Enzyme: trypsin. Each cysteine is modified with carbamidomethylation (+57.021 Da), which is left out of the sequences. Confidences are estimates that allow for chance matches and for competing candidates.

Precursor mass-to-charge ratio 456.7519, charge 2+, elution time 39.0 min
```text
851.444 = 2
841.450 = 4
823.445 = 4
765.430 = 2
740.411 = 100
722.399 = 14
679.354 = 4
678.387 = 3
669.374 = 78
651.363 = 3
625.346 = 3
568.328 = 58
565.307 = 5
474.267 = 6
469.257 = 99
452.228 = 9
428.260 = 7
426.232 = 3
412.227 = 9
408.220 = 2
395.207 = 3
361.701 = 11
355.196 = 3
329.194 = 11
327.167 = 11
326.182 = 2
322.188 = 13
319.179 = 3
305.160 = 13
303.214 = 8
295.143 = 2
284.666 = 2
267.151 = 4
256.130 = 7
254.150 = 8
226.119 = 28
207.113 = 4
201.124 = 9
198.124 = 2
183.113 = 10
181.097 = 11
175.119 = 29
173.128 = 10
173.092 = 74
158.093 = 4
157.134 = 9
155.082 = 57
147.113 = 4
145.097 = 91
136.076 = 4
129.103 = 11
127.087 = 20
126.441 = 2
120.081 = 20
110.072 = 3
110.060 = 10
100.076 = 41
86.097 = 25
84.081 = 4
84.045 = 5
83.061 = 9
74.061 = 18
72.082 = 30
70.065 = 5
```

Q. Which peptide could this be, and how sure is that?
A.
* ATATVFFR (confidence 99%)

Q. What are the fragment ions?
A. 175.119 = y1, 322.188 = y2, 469.257 = y3, 568.328 = y4, 284.666 = y4 2+, 669.374 = y5, 740.411 = y6, 173.092 = b2, 158.093 = y1-NH3, 305.160 = y2-NH3, 452.228 = y3-NH3, 651.363 = y5-H2O, 326.182 = y5-H2O 2+, 722.399 = y6-H2O, 361.701 = y6-H2O 2+, 823.445 = y7-H2O, 412.227 = y7-H2O 2+, 155.082 = b2-H2O, 226.119 = b3-H2O, 327.167 = b4-H2O, 426.232 = b5-H2O, 145.097 = a2, 173.128 = TV-CO internal, 183.113 = TV-H2O internal, 201.124 = TV internal, 267.151 = FF-CO internal, 295.143 = FF internal, 72.082 = imm. V, 74.061 = imm. T, 120.081 = imm. F

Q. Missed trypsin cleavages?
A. Missed cleavages: none.

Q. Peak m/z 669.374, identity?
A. For m/z 669.374, the assignment is y5: the last 5 residues (TVFFR), charge 1+.